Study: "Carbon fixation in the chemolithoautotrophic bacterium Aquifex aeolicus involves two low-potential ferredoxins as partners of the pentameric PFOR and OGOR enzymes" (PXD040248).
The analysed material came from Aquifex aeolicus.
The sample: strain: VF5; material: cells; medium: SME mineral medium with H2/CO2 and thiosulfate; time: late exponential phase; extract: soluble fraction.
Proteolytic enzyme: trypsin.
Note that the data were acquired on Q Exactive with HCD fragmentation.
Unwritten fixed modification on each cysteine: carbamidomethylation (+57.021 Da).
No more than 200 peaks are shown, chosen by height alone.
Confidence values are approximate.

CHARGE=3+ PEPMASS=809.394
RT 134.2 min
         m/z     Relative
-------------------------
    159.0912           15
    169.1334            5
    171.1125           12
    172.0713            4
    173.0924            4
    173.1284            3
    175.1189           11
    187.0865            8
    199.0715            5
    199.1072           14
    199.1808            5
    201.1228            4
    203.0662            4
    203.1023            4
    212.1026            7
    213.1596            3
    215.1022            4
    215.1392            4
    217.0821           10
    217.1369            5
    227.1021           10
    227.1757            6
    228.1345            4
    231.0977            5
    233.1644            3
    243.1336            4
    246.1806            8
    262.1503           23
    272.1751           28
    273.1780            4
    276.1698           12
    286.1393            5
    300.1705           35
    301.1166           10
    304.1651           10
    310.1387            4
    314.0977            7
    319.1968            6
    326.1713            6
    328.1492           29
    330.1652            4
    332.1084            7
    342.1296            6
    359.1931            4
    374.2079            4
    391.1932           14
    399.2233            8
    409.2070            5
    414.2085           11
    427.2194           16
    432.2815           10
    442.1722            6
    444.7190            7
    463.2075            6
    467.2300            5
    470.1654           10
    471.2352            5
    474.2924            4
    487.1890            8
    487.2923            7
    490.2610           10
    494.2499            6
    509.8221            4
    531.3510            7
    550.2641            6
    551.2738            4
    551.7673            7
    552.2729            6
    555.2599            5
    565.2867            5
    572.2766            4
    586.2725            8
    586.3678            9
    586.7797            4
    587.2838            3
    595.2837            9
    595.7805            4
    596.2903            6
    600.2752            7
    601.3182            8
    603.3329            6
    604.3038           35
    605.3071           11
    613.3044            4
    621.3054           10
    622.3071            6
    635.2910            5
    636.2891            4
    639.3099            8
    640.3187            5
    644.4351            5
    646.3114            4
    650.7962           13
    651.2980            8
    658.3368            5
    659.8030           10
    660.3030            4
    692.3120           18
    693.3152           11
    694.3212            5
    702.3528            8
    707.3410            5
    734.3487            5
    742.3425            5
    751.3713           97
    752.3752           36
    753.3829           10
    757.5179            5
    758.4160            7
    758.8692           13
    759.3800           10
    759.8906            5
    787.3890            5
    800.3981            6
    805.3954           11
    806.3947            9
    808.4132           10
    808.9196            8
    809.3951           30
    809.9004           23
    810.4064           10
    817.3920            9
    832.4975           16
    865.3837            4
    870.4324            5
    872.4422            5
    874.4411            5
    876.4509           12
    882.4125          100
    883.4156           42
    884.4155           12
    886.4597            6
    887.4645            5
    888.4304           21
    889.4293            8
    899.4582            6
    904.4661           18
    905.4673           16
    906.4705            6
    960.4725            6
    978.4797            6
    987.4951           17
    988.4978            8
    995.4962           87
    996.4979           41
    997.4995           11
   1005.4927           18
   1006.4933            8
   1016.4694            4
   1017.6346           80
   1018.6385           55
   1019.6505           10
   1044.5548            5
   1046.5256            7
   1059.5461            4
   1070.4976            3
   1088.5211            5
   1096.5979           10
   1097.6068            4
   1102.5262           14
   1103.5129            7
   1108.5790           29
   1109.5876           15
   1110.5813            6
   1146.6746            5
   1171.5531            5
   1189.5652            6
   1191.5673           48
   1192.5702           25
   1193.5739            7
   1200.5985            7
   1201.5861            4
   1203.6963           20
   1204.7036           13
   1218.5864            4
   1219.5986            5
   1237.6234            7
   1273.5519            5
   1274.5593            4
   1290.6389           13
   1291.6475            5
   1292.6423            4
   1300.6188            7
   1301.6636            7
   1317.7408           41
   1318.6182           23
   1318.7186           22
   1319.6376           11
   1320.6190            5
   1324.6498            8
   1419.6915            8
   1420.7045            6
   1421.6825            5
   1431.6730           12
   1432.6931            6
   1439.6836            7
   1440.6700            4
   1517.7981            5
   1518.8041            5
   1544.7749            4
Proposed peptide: TEKELTDAVDSEILMFNVESR (99%)
Calculated mass: 2425.1683 Da
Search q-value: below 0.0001
Protein match: Diaminopimelate decarboxylase (lysA, O67262)
Location: 112-132
Neutral mass: 2425.160 Da
Ions assigned:
- 171.1125: internal AV
- 175.1189: y1
- 199.0715: internal TD-H2O
- 199.1808: internal IL-CO
- 203.0662: internal DS
- 203.1023: a2
- 215.1022: internal VD
- 215.1392: internal LT
- 217.0821: internal TD
- 227.1757: internal IL
- 231.0977: b2
- 243.1336: internal EL
- 262.1503: y2
- 286.1393: internal DAV
- 314.0977: internal DSE-H2O
- 330.1652: internal LTD
- 332.1084: internal DSE
- 359.1931: b3
- 391.1932: y3
- 444.7190: b8(2+)
- 490.2610: y4
- 494.2499: b9(2+)
- 551.7673: b10(2+)
- 552.2729: b10(2+)+i
- 586.2725: b11-H2O(2+)
- 586.7797: b11-H2O(2+)+i
- 587.2838: b11-H2O(2+)+2i
- 595.2837: b11(2+)
- 595.7805: b11(2+)+i
- 601.3182: b5
- 604.3038: y5
- 605.3071: y5+i
- 650.7962: b12-H2O(2+)
- 651.2980: b12-H2O(2+)+i
- 659.8030: b12(2+)
- 660.3030: b12(2+)+i
- 707.3410: b13-H2O(2+)
- 734.3487: y6-NH3
- 751.3713: y6
- 752.3752: y6+i
- 753.3829: y6+2i
- 805.3954: y14(2+)
- 809.3951: prec(3+)
- 817.3920: b7
- 865.3837: y7-NH3
- 882.4125: y7
- 883.4156: y7+i
- 884.4155: y7+2i
- 888.4304: b8
- 889.4293: b8+i
- 987.4951: b9
- 988.4978: b9+i
- 995.4962: y8
- 996.4979: y8+i
- 997.4995: y8+2i
- 1102.5262: b10
- 1108.5790: y9
- 1109.5876: y9+i
- 1110.5813: y9+2i
- 1171.5531: b11-H2O
- 1189.5652: b11
- 1237.6234: y10
- 1324.6498: y11
- 1421.6825: y12-H2O
- 1431.6730: b13
- 1439.6836: y12
- 1544.7749: b14
Looks chimeric with: TPEVWECLEEVVK, charge 2, m/z 809.39; its peaks: b2 199.1072, y2 246.1806, b3 328.1492, b4 427.2194, y4 474.2924, y5 603.3329, b6 742.3425, y7 876.4509, y8 1005.4927, y9 1191.5673, y10 1290.6389